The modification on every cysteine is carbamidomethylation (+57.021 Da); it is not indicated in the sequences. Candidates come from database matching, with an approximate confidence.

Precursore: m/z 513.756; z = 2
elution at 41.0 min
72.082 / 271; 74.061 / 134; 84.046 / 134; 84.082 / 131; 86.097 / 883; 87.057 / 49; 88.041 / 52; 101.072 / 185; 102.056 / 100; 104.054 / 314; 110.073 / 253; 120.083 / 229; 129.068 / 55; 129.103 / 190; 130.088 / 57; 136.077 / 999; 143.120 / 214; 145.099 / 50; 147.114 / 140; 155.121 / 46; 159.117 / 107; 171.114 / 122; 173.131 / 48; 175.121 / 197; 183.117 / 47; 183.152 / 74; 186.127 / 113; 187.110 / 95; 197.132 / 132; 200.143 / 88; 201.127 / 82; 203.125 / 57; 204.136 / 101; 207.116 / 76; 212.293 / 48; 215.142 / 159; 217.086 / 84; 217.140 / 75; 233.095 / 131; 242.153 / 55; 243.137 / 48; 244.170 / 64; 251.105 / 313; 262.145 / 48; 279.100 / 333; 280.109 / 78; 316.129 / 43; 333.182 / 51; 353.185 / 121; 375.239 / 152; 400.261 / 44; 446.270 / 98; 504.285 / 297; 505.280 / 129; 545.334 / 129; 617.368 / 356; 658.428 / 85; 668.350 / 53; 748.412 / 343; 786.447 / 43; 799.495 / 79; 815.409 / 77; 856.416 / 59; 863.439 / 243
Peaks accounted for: y1 = 175.121 | y3 = 375.239 | y4 = 504.285 | y5 = 617.368 | y6 = 748.412 | y7 = 863.439 | b2 = 279.100 | a2 = 251.105 | internal-SI-CO = 173.131 | internal-SI-H2O = 183.117 | internal-SI = 201.127 | internal-LE-CO = 215.142 | internal-ES = 217.086 | internal-LE = 243.137 | E-H2O immonium = 84.046 | L/I immonium = 86.097 | D immonium = 88.041 | E immonium = 102.056 | M immonium = 104.054 | Y immonium = 136.077
Ranking:
- YDMLESIR (confident, 99%)
Mods: none
Chemical formula: C44H71N11O15S
Theoretical neutral mass: 1025.4852 Da
Matched intensity: 54%
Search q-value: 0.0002
Specificity: one end was not made by the enzyme
Residues the ladder does not order: S6-I7

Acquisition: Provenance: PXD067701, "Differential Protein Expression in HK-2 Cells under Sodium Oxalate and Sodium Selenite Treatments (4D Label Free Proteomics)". The sample was taken from Homo sapiens. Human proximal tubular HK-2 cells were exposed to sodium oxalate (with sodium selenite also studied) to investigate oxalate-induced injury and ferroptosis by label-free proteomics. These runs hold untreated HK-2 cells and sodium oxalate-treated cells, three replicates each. Recorded for this sample: strain: HK-2; material: cells. The digest was prepared with trypsin. Data were collected with HCD fragmentation on Q Exactive.